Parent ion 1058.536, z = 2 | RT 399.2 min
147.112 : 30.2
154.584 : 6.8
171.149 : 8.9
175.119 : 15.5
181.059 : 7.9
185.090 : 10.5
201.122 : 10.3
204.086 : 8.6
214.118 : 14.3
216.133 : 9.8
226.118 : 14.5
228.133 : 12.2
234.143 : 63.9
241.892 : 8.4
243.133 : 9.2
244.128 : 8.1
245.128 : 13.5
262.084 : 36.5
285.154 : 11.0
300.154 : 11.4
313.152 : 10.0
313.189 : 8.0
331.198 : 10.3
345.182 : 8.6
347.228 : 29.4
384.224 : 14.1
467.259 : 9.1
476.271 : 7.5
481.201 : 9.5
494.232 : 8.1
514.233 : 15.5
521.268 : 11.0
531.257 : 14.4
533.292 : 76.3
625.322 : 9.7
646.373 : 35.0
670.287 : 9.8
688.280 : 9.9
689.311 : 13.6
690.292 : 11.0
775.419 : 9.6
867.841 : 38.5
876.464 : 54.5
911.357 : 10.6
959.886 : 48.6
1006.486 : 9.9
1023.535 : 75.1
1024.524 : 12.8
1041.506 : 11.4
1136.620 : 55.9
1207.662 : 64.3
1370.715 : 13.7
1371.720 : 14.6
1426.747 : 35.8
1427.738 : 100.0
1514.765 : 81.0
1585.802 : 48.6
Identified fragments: 147.112 y1; 234.143 y2; 347.228 y3; 476.271 y4; 533.292 y5; 646.373 y6; 775.419 y7; 876.464 y8; 1023.535 y9; 1136.620 y10; 1207.662 y11; 1370.715 y12; 1427.738 y13; 1514.765 y14; 1585.802 y15; 384.224 b4; 531.257 b5; 216.133 y2-H2O; 467.259 b5-CH4SO; 514.233 b5-NH3; 201.122 IS internal; 214.118 VN internal; 243.133 EI internal; 262.084 NM(+15.99) internal; 300.154 EIG internal; 1371.720 y12 isotope
Ranked matches: {"LGVNM(+15.99)ASGYALFTEIGEISK": "99%"}
Modifications: oxidation on M5; Monoisotopic mass: 2115.0558 Da; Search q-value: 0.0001; Source protein: FAD dependent oxidoreductase domain-containing protein (TRIADDRAFT_64116, B3S2T6); Precursor neutral mass: 2115.057 Da; Order taken from the database: L1-N4

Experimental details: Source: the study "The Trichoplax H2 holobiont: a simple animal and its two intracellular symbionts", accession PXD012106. The sample was prepared from Trichoplax sp. H2. Conditions of this sample: material: whole animals. Peptides were produced with trypsin as the protease. How were the spectra acquired? On Q Exactive, using HCD.